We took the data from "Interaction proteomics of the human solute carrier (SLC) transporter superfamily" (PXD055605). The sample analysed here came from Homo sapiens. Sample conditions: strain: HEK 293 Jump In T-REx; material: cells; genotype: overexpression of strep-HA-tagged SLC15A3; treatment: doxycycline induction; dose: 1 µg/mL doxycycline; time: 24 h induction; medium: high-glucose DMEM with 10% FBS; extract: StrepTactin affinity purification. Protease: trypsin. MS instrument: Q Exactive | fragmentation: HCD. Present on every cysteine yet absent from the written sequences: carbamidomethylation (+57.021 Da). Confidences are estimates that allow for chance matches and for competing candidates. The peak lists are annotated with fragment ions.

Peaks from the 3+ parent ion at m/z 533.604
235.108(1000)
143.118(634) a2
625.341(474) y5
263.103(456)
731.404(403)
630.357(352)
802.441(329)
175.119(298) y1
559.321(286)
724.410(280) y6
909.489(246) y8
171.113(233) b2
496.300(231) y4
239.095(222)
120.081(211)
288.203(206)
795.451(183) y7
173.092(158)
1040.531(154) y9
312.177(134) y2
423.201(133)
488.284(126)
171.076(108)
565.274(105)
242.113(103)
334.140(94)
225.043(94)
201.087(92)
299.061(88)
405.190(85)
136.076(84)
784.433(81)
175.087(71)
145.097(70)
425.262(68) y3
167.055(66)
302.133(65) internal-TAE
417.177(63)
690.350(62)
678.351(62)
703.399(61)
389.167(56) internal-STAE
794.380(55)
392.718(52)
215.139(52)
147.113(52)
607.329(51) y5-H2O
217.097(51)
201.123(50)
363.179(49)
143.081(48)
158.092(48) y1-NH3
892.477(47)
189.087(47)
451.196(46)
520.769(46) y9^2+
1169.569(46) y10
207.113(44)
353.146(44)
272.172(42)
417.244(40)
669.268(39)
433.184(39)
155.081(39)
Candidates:
- GLSTAEMNAVEAIHR (0.99)
Mods: none
Intensity explained: 35%
Protein match: Suppressor of tumorigenicity 7 protein (ST7, Q9NRC1)
Precursor neutral mass: 1597.790 Da
Residues whose order the peaks leave open: G1-L2, S3-A5